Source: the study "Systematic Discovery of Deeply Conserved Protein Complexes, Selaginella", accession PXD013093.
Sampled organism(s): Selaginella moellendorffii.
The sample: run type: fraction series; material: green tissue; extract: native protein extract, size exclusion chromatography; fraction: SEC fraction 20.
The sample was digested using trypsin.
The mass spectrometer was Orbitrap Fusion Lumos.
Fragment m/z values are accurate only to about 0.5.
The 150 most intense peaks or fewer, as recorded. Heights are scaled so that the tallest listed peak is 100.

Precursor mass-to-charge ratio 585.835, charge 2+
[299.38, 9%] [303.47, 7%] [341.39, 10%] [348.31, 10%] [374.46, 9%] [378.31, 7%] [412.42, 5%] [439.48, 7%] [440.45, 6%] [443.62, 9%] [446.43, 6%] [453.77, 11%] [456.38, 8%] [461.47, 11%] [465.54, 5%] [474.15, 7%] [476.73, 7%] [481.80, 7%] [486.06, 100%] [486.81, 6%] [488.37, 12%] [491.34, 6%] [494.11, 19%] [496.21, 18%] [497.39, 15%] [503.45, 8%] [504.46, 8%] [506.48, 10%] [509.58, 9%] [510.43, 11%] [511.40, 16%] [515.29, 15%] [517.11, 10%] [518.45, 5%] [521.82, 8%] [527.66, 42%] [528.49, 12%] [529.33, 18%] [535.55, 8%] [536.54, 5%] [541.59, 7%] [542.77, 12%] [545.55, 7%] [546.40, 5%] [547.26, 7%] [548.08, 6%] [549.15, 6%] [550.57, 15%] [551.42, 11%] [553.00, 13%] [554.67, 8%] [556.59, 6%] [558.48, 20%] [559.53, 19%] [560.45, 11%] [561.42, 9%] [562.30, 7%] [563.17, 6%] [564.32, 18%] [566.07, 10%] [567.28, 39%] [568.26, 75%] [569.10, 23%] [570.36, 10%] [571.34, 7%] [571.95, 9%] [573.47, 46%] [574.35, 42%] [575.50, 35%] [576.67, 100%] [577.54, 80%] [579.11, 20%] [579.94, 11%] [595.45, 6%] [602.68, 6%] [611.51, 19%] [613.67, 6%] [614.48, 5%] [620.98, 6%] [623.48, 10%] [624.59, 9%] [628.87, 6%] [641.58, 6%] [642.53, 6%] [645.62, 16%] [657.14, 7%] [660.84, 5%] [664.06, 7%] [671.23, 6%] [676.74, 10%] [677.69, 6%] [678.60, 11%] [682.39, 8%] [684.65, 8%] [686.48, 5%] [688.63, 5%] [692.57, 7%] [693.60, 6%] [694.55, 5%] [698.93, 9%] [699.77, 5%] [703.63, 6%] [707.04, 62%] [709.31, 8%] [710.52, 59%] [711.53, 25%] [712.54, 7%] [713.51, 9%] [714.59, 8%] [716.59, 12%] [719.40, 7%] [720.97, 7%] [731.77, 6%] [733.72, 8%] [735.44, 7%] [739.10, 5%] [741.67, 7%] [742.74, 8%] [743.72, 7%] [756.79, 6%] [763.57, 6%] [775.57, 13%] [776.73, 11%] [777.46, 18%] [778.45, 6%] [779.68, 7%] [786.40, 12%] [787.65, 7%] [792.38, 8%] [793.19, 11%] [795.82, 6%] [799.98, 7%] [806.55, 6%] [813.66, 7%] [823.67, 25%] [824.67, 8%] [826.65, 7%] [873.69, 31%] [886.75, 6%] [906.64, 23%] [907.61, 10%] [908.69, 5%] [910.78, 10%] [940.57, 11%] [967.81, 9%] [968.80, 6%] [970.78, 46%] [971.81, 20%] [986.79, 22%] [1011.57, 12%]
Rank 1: TVFIVNGVHGK [near certain]
PTMs: none | Calculated monoisotopic mass: 1169.6557 Da | Explained intensity: 22% | Bond coverage: 6 of 10 | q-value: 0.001
Matched peaks: 341.39 [y3+], 348.31 [b3+], 461.47 [b4+], 486.06 [y9++], 576.67 [precursor-H2O++], 611.51 [y6+], 710.52 [y7+], 711.53 [y7+ 13C], 713.51 [b7-H2O+], 813.66 [b8-NH3+], 823.67 [y8+], 824.67 [y8+ 13C], 967.81 [b9+], 968.80 [b9+ 13C], 970.78 [y9+], 971.81 [y9+ 13C]